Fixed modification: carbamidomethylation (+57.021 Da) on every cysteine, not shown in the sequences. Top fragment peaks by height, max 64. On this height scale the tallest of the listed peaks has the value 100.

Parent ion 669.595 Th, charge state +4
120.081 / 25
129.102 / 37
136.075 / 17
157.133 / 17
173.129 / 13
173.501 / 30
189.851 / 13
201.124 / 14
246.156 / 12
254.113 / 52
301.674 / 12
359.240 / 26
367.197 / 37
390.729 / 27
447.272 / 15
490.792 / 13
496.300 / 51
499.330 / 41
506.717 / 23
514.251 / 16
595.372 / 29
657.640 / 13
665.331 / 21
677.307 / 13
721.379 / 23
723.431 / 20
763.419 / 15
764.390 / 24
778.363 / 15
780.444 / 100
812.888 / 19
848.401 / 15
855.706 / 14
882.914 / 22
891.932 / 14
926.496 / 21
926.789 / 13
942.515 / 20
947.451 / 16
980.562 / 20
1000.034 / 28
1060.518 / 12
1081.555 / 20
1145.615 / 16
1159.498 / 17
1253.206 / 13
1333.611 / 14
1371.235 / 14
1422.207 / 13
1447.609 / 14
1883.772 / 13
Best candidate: (+27.99)-DKLEYFEERPFAAASIGQVHLAR (confidence 90%)
Mods: formylation on the N-terminus
Source protein: Atypical kinase COQ8A, mitochondrial (Coq8a, Q60936)
Taxon: Mus musculus
Identified fragments: {"120.081": "Imm-F", "136.075": "Imm-Y", "173.129": "internal SI-CO", "201.124": "internal SI", "246.156": "y2", "254.113": "b2-H2O", "359.240": "y3", "367.197": "b3-H2O", "390.729": "y7²⁺", "447.272": "y8²⁺", "490.792": "y9²⁺", "496.300": "y4", "514.251": "b4", "595.372": "y5", "665.331": "precursor-NH3⁴⁺", "677.307": "b5", "721.379": "y19³⁺", "723.431": "y6", "763.419": "y7-NH3", "764.390": "y20³⁺", "780.444": "y7", "812.888": "b13²⁺", "848.401": "b14²⁺", "882.914": "b15-H2O²⁺", "891.932": "b15²⁺", "926.496": "y17²⁺", "980.562": "y9", "1000.034": "y18²⁺", "1081.555": "y19²⁺"}

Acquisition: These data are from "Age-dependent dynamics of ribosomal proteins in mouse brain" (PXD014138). The sample derives from Mus musculus. Recorded for this sample: strain: CD-1 IGS. Digested with trypsin. Data were collected on Orbitrap Fusion.